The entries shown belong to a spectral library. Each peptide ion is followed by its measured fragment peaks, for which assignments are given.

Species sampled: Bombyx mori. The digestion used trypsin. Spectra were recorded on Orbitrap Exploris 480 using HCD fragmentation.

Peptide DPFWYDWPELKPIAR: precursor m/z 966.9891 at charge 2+
mass=159.092;height=22.3 = W immonium,
mass=175.120;height=10.4 = y1,
mass=185.093;height=16.7 = a2,
mass=196.061;height=4.5,
mass=213.088;height=28.6 = b2,
mass=217.134;height=8.9 = internal PF-28,
mass=227.103;height=3.9 = internal PE,
mass=245.129;height=12.4 = internal PF,
mass=306.162;height=5.9 = internal FW-28,
mass=322.155;height=4.6,
mass=334.156;height=9.2 = internal FW,
mass=340.188;height=4.6 = internal PEL,
mass=342.146;height=9.4 = b3-18,
mass=360.157;height=61.9 = b3,
mass=431.209;height=9.2 = internal PFW,
mass=448.152;height=6.2,
mass=456.294;height=36.1 = y4,
mass=462.288;height=6.1 = y8^2,
mass=465.178;height=10.0 = internal WYD,
mass=468.284;height=4.7 = internal PELK,
mass=518.242;height=13.4 = a4,
mass=546.237;height=18.2 = b4,
mass=555.329;height=4.1 = y9^2,
mass=584.390;height=10.8 = y5,
mass=612.247;height=4.1 = internal FWYD,
mass=697.475;height=11.3 = y6,
mass=709.300;height=13.7 = b5,
mass=787.416;height=5.4 = y12^2,
mass=787.917;height=5.8 = y12^2 13C,
mass=824.326;height=10.7 = b6,
mass=826.517;height=6.1 = y7,
mass=909.977;height=5.7,
mass=923.571;height=100.0 = y8,
mass=1010.405;height=6.2 = b7,
mass=1109.652;height=58.1 = y9,
mass=1224.679;height=41.7 = y10,
mass=1387.744;height=50.3 = y11,
mass=1573.822;height=18.6 = y12,
mass=1720.901;height=5.3 = y13,
mass=1721.886;height=6.5
Probability correct: 99%

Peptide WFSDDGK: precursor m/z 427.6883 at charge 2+
mass=102.055;height=7.3,
mass=110.072;height=11.8,
mass=120.081;height=58.8 = F immonium,
mass=129.066;height=6.3,
mass=129.103;height=52.8 = y1-18,
mass=130.066;height=25.8,
mass=130.086;height=21.8 = y1-17,
mass=132.081;height=26.6,
mass=136.076;height=22.8,
mass=144.081;height=6.1,
mass=147.113;height=33.1 = y1,
mass=159.092;height=94.0 = W immonium,
mass=160.076;height=5.5,
mass=170.060;height=100.0,
mass=175.119;height=15.7,
mass=186.124;height=10.4 = y2-18,
mass=187.087;height=7.0,
mass=197.129;height=23.1,
mass=204.135;height=64.6 = y2,
mass=207.113;height=8.9 = internal FS-28,
mass=215.139;height=10.2,
mass=223.181;height=23.3,
mass=234.128;height=15.7,
mass=235.106;height=5.8 = internal FS,
mass=247.106;height=8.1,
mass=261.140;height=9.1,
mass=262.140;height=10.3,
mass=289.134;height=34.1,
mass=306.160;height=14.7 = a2,
mass=317.129;height=10.0,
mass=319.162;height=32.5 = y3,
mass=419.174;height=6.9 = prec-17^2,
mass=434.189;height=16.8 = y4,
mass=503.210;height=5.7 = y5-18,
mass=521.221;height=49.2 = y5,
mass=603.322;height=20.1,
mass=611.265;height=9.4,
mass=650.279;height=7.4 = y6-18,
mass=668.290;height=50.0 = y6,
mass=707.344;height=6.1
Probability correct: 99%

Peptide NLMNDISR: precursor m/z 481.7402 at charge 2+
mass=102.055;height=13.8,
mass=104.053;height=27.3 = M immonium,
mass=112.076;height=92.3,
mass=115.087;height=56.2,
mass=120.081;height=24.4,
mass=128.107;height=44.0,
mass=129.102;height=79.9,
mass=130.086;height=40.1,
mass=136.076;height=35.8,
mass=141.103;height=12.4,
mass=143.082;height=54.7,
mass=147.113;height=60.9,
mass=155.118;height=17.4,
mass=159.092;height=16.4,
mass=166.054;height=27.1,
mass=175.119;height=39.7 = y1,
mass=183.113;height=41.0,
mass=187.108;height=61.3,
mass=200.140;height=91.0 = a2,
mass=228.135;height=27.1 = b2,
mass=260.197;height=36.8,
mass=279.084;height=25.0,
mass=361.118;height=12.9 = internal MND,
mass=375.236;height=29.0 = y3,
mass=505.326;height=14.4,
mass=524.281;height=18.9,
mass=536.308;height=12.2,
mass=604.305;height=55.4 = y5,
mass=618.414;height=16.4,
mass=623.352;height=18.6,
mass=704.361;height=17.4,
mass=735.347;height=100.0 = y6,
mass=747.448;height=12.6,
mass=748.459;height=17.6,
mass=751.410;height=31.0,
mass=818.497;height=15.0,
mass=819.494;height=29.4,
mass=822.449;height=39.8,
mass=835.463;height=33.4,
mass=858.415;height=33.5
Probability correct: 98%

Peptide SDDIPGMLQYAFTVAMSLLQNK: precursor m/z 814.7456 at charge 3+
mass=185.128;height=5.2,
mass=201.124;height=24.3 = internal TV,
mass=203.066;height=17.4 = b2,
mass=213.125;height=7.2,
mass=229.119;height=5.3 = internal DI,
mass=242.150;height=7.9 = internal LQ,
mass=261.156;height=13.7 = y2,
mass=286.123;height=12.9 = internal PGM,
mass=314.118;height=12.8,
mass=318.094;height=100.0 = b3,
mass=332.125;height=6.6,
mass=371.208;height=8.4 = y3-18,
mass=372.188;height=10.5 = y3-17,
mass=385.181;height=5.6,
mass=389.218;height=8.9 = y3,
mass=397.247;height=5.1,
mass=399.208;height=8.5 = internal IPGM,
mass=403.184;height=22.5 = a4,
mass=413.185;height=14.0,
mass=420.141;height=11.5,
mass=431.184;height=16.1 = b4,
mass=432.181;height=6.6,
mass=502.304;height=16.4 = y4,
mass=527.266;height=12.6 = internal PGMLQ,
mass=583.350;height=6.5,
mass=615.388;height=7.0 = y5,
mass=690.331;height=9.4 = internal PGMLQY,
mass=702.422;height=16.1 = y6,
mass=761.366;height=9.1,
mass=833.458;height=16.6 = y7,
mass=904.496;height=27.0 = y8,
mass=908.437;height=7.3,
mass=991.473;height=12.4,
mass=1003.563;height=10.2 = y9,
mass=1009.489;height=5.9,
mass=1090.548;height=8.9,
mass=1104.614;height=9.5 = y10,
mass=1251.685;height=9.0 = y11,
mass=1322.726;height=6.3 = y12,
mass=1485.792;height=5.1 = y13
Probability correct: 90%

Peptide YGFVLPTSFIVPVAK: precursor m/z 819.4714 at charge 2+
mass=199.108;height=6.9 = internal PT,
mass=201.124;height=8.3 = y2-17,
mass=205.098;height=8.3 = internal GF,
mass=218.150;height=12.2 = y2,
mass=219.150;height=16.8 = internal FV-28,
mass=221.092;height=27.8 = b2,
mass=229.120;height=5.5,
mass=247.145;height=6.2 = internal FV,
mass=249.161;height=7.0,
mass=268.166;height=5.5 = internal PVA,
mass=277.155;height=6.0,
mass=304.167;height=31.1 = internal GFV,
mass=323.138;height=13.6,
mass=334.177;height=11.2,
mass=368.161;height=83.2 = b3,
mass=414.272;height=100.0 = y4,
mass=415.200;height=8.4,
mass=417.255;height=7.3,
mass=422.210;height=6.2,
mass=433.207;height=18.0 = internal PTSF,
mass=436.223;height=14.1,
mass=439.236;height=28.0 = a4,
mass=453.250;height=11.7,
mass=467.230;height=19.2 = b4,
mass=481.245;height=7.8,
mass=513.344;height=16.0 = y5,
mass=528.282;height=6.8,
mass=529.819;height=6.8 = y10^2,
mass=530.314;height=5.8,
mass=535.296;height=7.5,
mass=546.295;height=30.2 = internal PTSFI,
mass=552.320;height=10.8,
mass=617.363;height=7.1,
mass=626.431;height=7.3 = y6,
mass=645.362;height=28.2 = internal PTSFIV,
mass=758.446;height=8.8,
mass=860.523;height=8.2 = y8,
mass=961.577;height=7.6 = y9,
mass=1058.626;height=87.5 = y10,
mass=1171.709;height=12.0 = y11
Probability correct: 99%

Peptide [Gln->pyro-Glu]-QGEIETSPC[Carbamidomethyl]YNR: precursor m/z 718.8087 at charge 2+
mass=159.077;height=29.0,
mass=175.120;height=30.0 = y1,
mass=185.165;height=22.0,
mass=197.129;height=12.4,
mass=213.160;height=24.4,
mass=237.124;height=28.0,
mass=243.134;height=18.3,
mass=244.166;height=16.0,
mass=249.125;height=15.8,
mass=261.160;height=13.2,
mass=270.111;height=12.7 = a3,
mass=289.163;height=24.1 = y2,
mass=298.104;height=29.8 = b3,
mass=300.120;height=30.0,
mass=306.160;height=66.2,
mass=355.159;height=12.5,
mass=359.157;height=20.1,
mass=365.183;height=21.5,
mass=383.193;height=45.0 = a4,
mass=411.188;height=25.4 = b4,
mass=506.229;height=12.1,
mass=547.324;height=26.9,
mass=548.282;height=17.6,
mass=654.338;height=12.1,
mass=660.407;height=30.9,
mass=690.347;height=44.8,
mass=692.285;height=13.3 = y5-17,
mass=700.403;height=39.5,
mass=701.373;height=12.7,
mass=709.311;height=100.0 = y5,
mass=745.367;height=17.3,
mass=765.380;height=12.6,
mass=766.384;height=16.4,
mass=773.493;height=15.1,
mass=796.343;height=59.4 = y6,
mass=842.417;height=69.8,
mass=887.537;height=16.4,
mass=897.391;height=94.6 = y7,
mass=1008.426;height=18.7 = y8-18,
mass=1026.434;height=50.7 = y8
Probability correct: 99%